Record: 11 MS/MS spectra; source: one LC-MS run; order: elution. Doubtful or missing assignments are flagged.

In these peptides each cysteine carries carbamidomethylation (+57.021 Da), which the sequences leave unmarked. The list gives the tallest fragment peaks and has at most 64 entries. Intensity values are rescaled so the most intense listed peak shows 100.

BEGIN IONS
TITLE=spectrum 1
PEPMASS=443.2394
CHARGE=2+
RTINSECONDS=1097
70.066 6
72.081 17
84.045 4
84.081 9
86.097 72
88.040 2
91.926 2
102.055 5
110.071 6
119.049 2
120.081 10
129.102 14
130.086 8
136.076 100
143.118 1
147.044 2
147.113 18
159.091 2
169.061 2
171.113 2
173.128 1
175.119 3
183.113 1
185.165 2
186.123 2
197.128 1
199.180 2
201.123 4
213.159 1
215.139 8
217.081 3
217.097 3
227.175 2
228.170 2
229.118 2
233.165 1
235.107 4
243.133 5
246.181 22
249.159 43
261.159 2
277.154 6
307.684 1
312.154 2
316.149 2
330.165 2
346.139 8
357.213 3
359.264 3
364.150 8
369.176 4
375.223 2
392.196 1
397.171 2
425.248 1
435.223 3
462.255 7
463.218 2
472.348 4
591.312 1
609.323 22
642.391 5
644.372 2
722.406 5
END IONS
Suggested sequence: YIFDTVK (prob. 70%); else YIDYIAK (prob. 5%)
Different peptides fit this precursor.
Fragment annotation (best match):
| m/z | ion |
|---|---|
| 72.081 | V immonium |
| 84.081 | K-17 immonium |
| 86.097 | L/I immonium |
| 88.040 | D immonium |
| 120.081 | F immonium |
| 129.102 | y1-18 |
| 130.086 | y1-17 |
| 136.076 | Y immonium |
| 147.113 | y1 |
| 173.128 | internal TV-28 |
| 183.113 | internal TV-18 |
| 201.123 | internal TV |
| 217.081 | internal DT |
| 228.170 | y2-18 |
| 233.165 | internal IF-28 |
| 246.181 | y2 |
| 249.159 | a2 |
| 261.159 | internal IF |
| 277.154 | b2 |
| 316.149 | internal DTV |
| 346.139 | internal FDT-18 |
| 364.150 | internal FDT |
| 462.255 | y4 |
| 463.218 | internal FDTV |
| 591.312 | y5-18 |
| 609.323 | y5 |
| 722.406 | y6 |

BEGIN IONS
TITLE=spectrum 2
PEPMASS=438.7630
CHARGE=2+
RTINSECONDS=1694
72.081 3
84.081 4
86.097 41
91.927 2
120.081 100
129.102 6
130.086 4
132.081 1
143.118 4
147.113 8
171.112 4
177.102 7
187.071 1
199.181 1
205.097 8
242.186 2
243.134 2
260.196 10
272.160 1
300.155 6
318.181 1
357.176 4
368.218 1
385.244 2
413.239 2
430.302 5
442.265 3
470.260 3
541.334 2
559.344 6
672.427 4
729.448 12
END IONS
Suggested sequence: FGLGLEIK (prob. 85%)
Protein's organism: Thermoclostridium stercorarium; Order taken from the database: G4-E6
Fragment annotation:
| m/z | ion |
|---|---|
| 84.081 | K-17 immonium |
| 86.097 | L/I immonium |
| 120.081 | F immonium |
| 129.102 | y1-18 |
| 130.086 | y1-17 |
| 143.118 | internal GL-28 |
| 147.113 | y1 |
| 171.112 | internal GL |
| 177.102 | a2 |
| 205.097 | b2 |
| 242.186 | y2-18 |
| 243.134 | internal LE |
| 260.196 | y2 |
| 300.155 | internal GLE |
| 318.181 | b3 |
| 413.239 | internal LGLE |
| 541.334 | y5-18 |
| 559.344 | y5 |
| 672.427 | y6 |
| 729.448 | y7 |

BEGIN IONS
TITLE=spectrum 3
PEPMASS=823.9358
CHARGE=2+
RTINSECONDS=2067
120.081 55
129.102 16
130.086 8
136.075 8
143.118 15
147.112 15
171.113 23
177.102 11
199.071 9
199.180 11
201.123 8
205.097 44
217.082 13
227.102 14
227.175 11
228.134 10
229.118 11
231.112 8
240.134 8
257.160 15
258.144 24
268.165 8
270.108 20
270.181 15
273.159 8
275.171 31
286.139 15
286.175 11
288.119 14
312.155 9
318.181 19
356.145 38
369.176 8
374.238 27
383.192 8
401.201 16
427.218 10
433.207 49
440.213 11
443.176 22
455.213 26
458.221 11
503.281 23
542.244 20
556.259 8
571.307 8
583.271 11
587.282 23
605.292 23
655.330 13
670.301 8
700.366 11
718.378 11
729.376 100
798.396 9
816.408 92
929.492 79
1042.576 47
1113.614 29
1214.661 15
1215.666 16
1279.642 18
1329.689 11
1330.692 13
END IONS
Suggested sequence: FGLDTAILSPEEVQK (prob. 99%)
Protein's organism: Coprothermobacter proteolyticus; Order taken from the database: F1-G2, P10-E11
Fragment annotation:
| m/z | ion |
|---|---|
| 120.081 | F immonium |
| 129.102 | y1-18 |
| 130.086 | y1-17 |
| 143.118 | internal GL-28 |
| 147.112 | y1 |
| 171.113 | internal GL |
| 177.102 | a2 |
| 199.071 | internal DT-18 |
| 199.180 | internal IL-28 |
| 201.123 | internal LS |
| 205.097 | b2 |
| 217.082 | internal DT |
| 227.102 | internal PE |
| 227.175 | internal IL |
| 228.134 | internal VQ |
| 229.118 | internal LD |
| 257.160 | y2-18 |
| 258.144 | y2-17 |
| 268.165 | internal TAI-18 |
| 270.108 | internal DTA-18 |
| 275.171 | y2 |
| 286.139 | internal GLD |
| 286.175 | internal TAI |
| 288.119 | internal DTA |
| 318.181 | b3 |
| 356.145 | internal PEE |
| 374.238 | y3 |
| 401.201 | internal LDTA |
| 427.218 | internal LSPE |
| 433.207 | b4 |
| 443.176 | internal SPEE |
| 455.213 | internal PEEV |
| 503.281 | y4 |
| 583.271 | internal PEEVQ |
| 587.282 | b6-18 |
| 605.292 | b6 |
| 700.366 | b7-18 |
| 718.378 | b7 |
| 729.376 | y6 |
| 798.396 | y7-18 |
| 816.408 | y7 |
| 929.492 | y8 |
| 1042.576 | y9 |
| 1113.614 | y10 |
| 1214.661 | y11 |
| 1215.666 | y11 isotope |
| 1329.689 | y12 |
| 1330.692 | y12 isotope |

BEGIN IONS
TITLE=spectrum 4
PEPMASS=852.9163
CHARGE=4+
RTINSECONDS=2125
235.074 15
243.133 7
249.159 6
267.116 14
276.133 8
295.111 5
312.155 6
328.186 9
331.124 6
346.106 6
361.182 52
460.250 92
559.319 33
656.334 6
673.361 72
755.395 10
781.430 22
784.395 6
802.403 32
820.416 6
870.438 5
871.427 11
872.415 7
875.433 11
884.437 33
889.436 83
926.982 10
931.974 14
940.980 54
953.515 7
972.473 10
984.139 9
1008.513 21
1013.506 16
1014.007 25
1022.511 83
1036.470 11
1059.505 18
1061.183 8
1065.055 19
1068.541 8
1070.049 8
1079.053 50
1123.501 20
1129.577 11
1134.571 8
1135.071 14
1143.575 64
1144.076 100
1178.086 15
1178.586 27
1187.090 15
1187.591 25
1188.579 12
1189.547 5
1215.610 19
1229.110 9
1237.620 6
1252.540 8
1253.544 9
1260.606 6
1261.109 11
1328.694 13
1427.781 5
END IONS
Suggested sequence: EVVMGIRPENIRDEEIYLESM(ox)SENVVEGR (prob. 99%)
Protein's organism: Acetivibrio thermocellus; Order taken from the database: E1-V3, G5-D13, E27-R29
Fragment annotation:
| m/z | ion |
|---|---|
| 235.074 | internal SM(ox) |
| 243.133 | internal EI |
| 328.186 | b3 |
| 331.124 | internal SEN |
| 361.182 | y3 |
| 460.250 | y4 |
| 559.319 | y5 |
| 656.334 | y6-17 |
| 673.361 | y6 |
| 755.395 | b13(2+) |
| 784.395 | y7-18 |
| 802.403 | y7 |
| 871.427 | y8-18 |
| 872.415 | y8-17 |
| 875.433 | b15-18(2+) |
| 884.437 | b15(2+) |
| 889.436 | y8 |
| 931.974 | b16-18(2+) |
| 940.980 | b16(2+) |
| 972.473 | y9-64 |
| 984.139 | y25(3+) |
| 1013.506 | b17-18(2+) |
| 1014.007 | b17-18(2+) isotope |
| 1022.511 | b17(2+) |
| 1036.470 | y9 |
| 1059.505 | y10-64 |
| 1070.049 | b18-18(2+) |
| 1079.053 | b18(2+) |
| 1123.501 | y10 |
| 1134.571 | b19-18(2+) |
| 1135.071 | b19-18(2+) isotope |
| 1143.575 | b19(2+) |
| 1144.076 | b19(2+) isotope |
| 1178.086 | b20-18(2+) |
| 1178.586 | b20-17(2+) |
| 1187.090 | b20(2+) |
| 1187.591 | b20(2+) isotope |
| 1252.540 | y11 |
| 1253.544 | y11 isotope |
| 1260.606 | b21(2+) |
| 1261.109 | b21(2+) isotope |

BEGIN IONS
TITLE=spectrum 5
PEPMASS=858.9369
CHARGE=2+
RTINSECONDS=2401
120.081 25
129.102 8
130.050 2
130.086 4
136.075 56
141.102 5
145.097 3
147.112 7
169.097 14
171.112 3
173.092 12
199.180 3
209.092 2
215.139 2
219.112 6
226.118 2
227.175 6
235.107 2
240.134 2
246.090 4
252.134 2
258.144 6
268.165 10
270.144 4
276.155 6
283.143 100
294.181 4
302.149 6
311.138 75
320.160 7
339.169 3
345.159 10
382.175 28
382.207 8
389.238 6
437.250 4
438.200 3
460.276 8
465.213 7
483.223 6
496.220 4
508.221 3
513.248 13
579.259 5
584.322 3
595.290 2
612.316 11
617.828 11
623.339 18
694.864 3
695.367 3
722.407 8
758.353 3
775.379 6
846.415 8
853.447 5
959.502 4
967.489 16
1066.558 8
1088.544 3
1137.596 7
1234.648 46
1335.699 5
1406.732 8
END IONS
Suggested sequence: YFATPAVNMVYALEK (prob. 99%)
Protein's organism: Coprothermobacter proteolyticus; Order taken from the database: Y1-F2
Fragment annotation:
| m/z | ion |
|---|---|
| 120.081 | F immonium |
| 129.102 | y1-18 |
| 130.086 | y1-17 |
| 136.075 | Y immonium |
| 141.102 | internal PA-28 |
| 145.097 | internal AT-28 |
| 147.112 | y1 |
| 169.097 | internal PA |
| 171.112 | internal AV |
| 173.092 | internal AT |
| 219.112 | internal FA |
| 235.107 | internal YA |
| 246.090 | internal NM |
| 252.134 | internal ATP-18 |
| 258.144 | y2-18 |
| 268.165 | internal PAV |
| 270.144 | internal ATP |
| 276.155 | y2 |
| 283.143 | a2 |
| 302.149 | internal FAT-18 |
| 311.138 | b2 |
| 320.160 | internal FAT |
| 345.159 | internal VNM |
| 382.175 | b3 |
| 382.207 | internal PAVN |
| 389.238 | y3 |
| 460.276 | y4 |
| 465.213 | b4-18 |
| 483.223 | b4 |
| 508.221 | internal NMVY |
| 513.248 | internal PAVNM |
| 612.316 | internal PAVNMV |
| 617.828 | y11(2+) |
| 623.339 | y5 |
| 694.864 | y13-18(2+) |
| 695.367 | y13-18(2+) isotope |
| 722.407 | y6 |
| 846.415 | b8-18 |
| 853.447 | y7 |
| 967.489 | y8 |
| 1066.558 | y9 |
| 1137.596 | y10 |
| 1234.648 | y11 |
| 1335.699 | y12 |
| 1406.732 | y13 |

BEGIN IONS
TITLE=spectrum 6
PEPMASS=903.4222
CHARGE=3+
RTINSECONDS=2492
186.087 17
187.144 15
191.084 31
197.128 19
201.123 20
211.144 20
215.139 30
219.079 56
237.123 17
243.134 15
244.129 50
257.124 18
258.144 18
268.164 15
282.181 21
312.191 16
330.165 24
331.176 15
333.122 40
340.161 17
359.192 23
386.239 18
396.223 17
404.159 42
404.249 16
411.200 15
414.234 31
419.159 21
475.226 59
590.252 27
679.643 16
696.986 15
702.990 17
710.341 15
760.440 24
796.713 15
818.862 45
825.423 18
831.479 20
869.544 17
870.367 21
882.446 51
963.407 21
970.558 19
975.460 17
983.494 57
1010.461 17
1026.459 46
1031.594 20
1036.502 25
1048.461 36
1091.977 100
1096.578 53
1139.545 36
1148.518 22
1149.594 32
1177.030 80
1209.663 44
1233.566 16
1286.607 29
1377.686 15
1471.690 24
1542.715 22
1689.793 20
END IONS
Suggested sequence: M(ox)ANAATIAGMAFANAFLGVCHSMAHK (prob. 90%)
Order taken from the database: M1-A2, A5-I7, A8-A11, N14-A15, G18-V19, H21-K26
Fragment annotation:
| m/z | ion |
|---|---|
| 191.084 | a2 |
| 219.079 | b2 |
| 244.129 | internal AAT |
| 257.124 | internal ANA |
| 333.122 | b3 |
| 340.161 | b4-64 |
| 404.159 | b4 |
| 411.200 | b5-64 |
| 710.341 | y6 |
| 870.367 | y7 |
| 1010.461 | y19(2+) |
| 1026.459 | y9 |
| 1139.545 | y10 |
| 1148.518 | b12-18 |
| 1286.607 | y11 |
| 1471.690 | y13 |
| 1542.715 | y14 |
| 1689.793 | y15 |

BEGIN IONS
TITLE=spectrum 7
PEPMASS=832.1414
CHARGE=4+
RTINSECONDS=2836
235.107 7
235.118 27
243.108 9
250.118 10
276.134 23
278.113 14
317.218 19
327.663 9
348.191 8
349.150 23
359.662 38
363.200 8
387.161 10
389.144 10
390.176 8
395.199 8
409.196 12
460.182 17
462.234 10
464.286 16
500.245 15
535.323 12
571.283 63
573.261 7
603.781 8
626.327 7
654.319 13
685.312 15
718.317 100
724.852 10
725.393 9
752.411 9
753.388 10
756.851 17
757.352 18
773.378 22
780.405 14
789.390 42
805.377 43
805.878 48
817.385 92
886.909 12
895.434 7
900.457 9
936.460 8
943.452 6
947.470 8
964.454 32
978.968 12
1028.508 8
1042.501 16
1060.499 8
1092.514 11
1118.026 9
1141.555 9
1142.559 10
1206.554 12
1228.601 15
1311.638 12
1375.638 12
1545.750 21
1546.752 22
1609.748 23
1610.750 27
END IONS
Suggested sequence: DRDIAM(ox)VFQNYALYPHM(ox)SVFDNMAFGLK (prob. 99%)
Protein's organism: Acetivibrio thermocellus; Order taken from the database: D1-D3, S18-V19, N22-M23, G26-K28
Fragment annotation:
| m/z | ion |
|---|---|
| 235.107 | internal YA |
| 235.118 | internal PH |
| 243.108 | internal QN |
| 250.118 | internal NY-28 |
| 276.134 | internal FQ |
| 278.113 | internal NY |
| 317.218 | y3 |
| 348.191 | internal YAL |
| 349.150 | internal NYA |
| 359.662 | b6(2+) |
| 387.161 | b3 |
| 390.176 | internal FQN |
| 409.196 | b7(2+) |
| 462.234 | internal NYAL |
| 464.286 | y4 |
| 500.245 | b4 |
| 535.323 | y5 |
| 571.283 | b5 |
| 603.781 | b10(2+) |
| 654.319 | b6-64 |
| 685.312 | b11(2+) |
| 718.317 | b6 |
| 724.852 | y13-64(2+) |
| 753.388 | b7-64 |
| 756.851 | y13(2+) |
| 757.352 | y13(2+) isotope |
| 773.378 | y14-64(2+) |
| 780.405 | y7 |
| 789.390 | a7 |
| 805.377 | y14(2+) |
| 805.878 | y14(2+) isotope |
| 817.385 | b7 |
| 886.909 | y15(2+) |
| 895.434 | y8 |
| 900.457 | b8-64 |
| 936.460 | a8 |
| 943.452 | y16(2+) |
| 964.454 | b8 |
| 978.968 | y17(2+) |
| 1028.508 | y18-64(2+) |
| 1042.501 | y9 |
| 1060.499 | y18(2+) |
| 1092.514 | b9 |
| 1142.559 | b10-64 |
| 1206.554 | b10 |
| 1228.601 | y11 |
| 1311.638 | y12-64 |
| 1375.638 | y12 |
| 1545.750 | y14-64 |
| 1546.752 | y14-64 isotope |
| 1609.748 | y14 |
| 1610.750 | y14 isotope |

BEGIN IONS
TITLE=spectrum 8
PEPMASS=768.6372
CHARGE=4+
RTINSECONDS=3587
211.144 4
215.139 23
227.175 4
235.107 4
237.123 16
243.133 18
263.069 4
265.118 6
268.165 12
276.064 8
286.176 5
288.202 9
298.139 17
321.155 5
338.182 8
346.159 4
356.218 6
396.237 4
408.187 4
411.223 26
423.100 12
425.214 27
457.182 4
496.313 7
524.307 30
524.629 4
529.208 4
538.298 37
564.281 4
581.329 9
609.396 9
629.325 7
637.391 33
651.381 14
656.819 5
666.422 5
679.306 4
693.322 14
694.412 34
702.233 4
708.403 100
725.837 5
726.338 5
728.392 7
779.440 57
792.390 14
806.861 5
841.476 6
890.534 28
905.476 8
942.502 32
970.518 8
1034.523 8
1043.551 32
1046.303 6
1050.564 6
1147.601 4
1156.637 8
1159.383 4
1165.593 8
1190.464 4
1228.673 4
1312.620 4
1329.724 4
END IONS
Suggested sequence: LPAELLGPVCDM(ox)CSALTAITYAGILSYR (prob. 99%)
Protein's organism: Methanothermobacter thermautotrophicus; Order taken from the database: L1-P2, A3-E4, P8-V9, C13-A18, Y27-R28
Fragment annotation:
| m/z | ion |
|---|---|
| 211.144 | b2 |
| 215.139 | internal LT |
| 227.175 | internal LL |
| 235.107 | internal YA |
| 237.123 | internal TY-28 |
| 243.133 | internal EL |
| 263.069 | internal DM(ox) |
| 265.118 | internal TY |
| 268.165 | internal LGP |
| 276.064 | internal CD |
| 286.176 | internal ALT |
| 298.139 | internal PAE |
| 321.155 | y2-17 |
| 338.182 | y2 |
| 356.218 | internal ELL |
| 408.187 | y3-17 |
| 411.223 | b4 |
| 423.100 | internal CDM(ox) |
| 425.214 | y3 |
| 496.313 | a5 |
| 524.307 | b5 |
| 538.298 | y4 |
| 581.329 | internal PAELLG |
| 609.396 | a6 |
| 637.391 | b6 |
| 651.381 | y5 |
| 666.422 | a7 |
| 694.412 | b7 |
| 708.403 | y6 |
| 779.440 | y7 |
| 890.534 | b9 |
| 942.502 | y8 |
| 1043.551 | y9 |
| 1050.564 | b10 |
| 1156.637 | y10 |
| 1165.593 | b11 |
| 1312.620 | b12 |

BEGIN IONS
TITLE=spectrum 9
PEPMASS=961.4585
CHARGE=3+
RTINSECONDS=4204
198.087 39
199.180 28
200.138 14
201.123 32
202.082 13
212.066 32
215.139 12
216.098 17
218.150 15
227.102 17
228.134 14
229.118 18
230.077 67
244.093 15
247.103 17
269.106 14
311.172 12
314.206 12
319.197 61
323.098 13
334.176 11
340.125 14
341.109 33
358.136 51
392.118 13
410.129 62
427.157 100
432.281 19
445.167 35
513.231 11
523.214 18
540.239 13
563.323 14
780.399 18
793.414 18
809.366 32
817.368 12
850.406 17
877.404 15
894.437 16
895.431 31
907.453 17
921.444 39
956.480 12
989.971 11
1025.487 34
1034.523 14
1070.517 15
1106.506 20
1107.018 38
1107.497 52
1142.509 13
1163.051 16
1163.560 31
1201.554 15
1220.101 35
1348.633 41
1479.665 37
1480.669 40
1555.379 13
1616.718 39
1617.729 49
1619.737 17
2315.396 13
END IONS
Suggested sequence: DNQSIIYATFLHMFMYNTEMLTAK (prob. 99%)
Protein's organism: Acetivibrio thermocellus; Order taken from the database: D1-N2, Y7-L11, T18-E19, A23-K24
Fragment annotation:
| m/z | ion |
|---|---|
| 198.087 | internal QS-18 |
| 200.138 | y2-18 |
| 201.123 | y2-17 |
| 202.082 | a2 |
| 212.066 | b2-18 |
| 215.139 | internal LT |
| 216.098 | internal QS |
| 218.150 | y2 |
| 230.077 | b2 |
| 269.106 | internal HM |
| 314.206 | internal SII |
| 319.197 | y3 |
| 340.125 | b3-18 |
| 341.109 | b3-17 |
| 358.136 | b3 |
| 427.157 | b4-18 |
| 432.281 | y4 |
| 445.167 | b4 |
| 540.239 | b5-18 |
| 563.323 | y5 |
| 793.414 | y7 |
| 817.368 | b7-17 |
| 907.453 | y8 |
| 1070.517 | y9 |
| 1106.506 | y18(2+) |
| 1163.051 | y19(2+) |
| 1163.560 | y19(2+) isotope |
| 1201.554 | y10 |
| 1348.633 | y11 |
| 1479.665 | y12 |
| 1480.669 | y12 isotope |
| 1616.718 | y13 |
| 1617.729 | y13 isotope |

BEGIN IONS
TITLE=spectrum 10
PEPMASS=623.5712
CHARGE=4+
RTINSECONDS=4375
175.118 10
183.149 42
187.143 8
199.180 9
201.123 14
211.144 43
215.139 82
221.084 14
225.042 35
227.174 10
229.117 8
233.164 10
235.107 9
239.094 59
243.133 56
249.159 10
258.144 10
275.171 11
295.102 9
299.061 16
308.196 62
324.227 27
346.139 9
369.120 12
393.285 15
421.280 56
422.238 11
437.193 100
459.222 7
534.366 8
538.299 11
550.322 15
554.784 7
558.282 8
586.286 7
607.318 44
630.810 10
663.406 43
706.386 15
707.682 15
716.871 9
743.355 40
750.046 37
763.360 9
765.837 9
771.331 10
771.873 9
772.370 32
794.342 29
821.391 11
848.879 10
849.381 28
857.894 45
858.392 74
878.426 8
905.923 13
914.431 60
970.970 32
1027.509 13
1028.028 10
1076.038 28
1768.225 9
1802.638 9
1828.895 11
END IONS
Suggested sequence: unidentified

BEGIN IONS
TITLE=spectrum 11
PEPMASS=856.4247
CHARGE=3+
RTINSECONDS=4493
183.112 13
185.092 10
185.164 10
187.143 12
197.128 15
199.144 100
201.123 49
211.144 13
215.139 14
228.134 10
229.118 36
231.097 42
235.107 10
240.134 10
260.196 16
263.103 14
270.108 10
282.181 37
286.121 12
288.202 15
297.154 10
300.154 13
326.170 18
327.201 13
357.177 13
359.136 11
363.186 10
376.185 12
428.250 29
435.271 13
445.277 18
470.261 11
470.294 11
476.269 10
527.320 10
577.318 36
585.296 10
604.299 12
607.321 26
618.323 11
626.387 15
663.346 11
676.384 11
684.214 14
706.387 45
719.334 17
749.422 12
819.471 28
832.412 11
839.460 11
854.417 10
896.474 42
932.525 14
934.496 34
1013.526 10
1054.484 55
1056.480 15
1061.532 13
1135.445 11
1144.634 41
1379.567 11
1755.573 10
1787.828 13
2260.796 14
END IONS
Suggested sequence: not identified

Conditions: Experimental condition: organism: SEM1b microbial consortium (Ruminiclostridium thermocellum, Coprothermobacter proteolyticus, Methanothermobacter thermautotrophicus and others); material: cells from culture; medium: spruce cellulose medium; time: 18 h. The protease used was trypsin. Instrument: Q Exactive, HCD.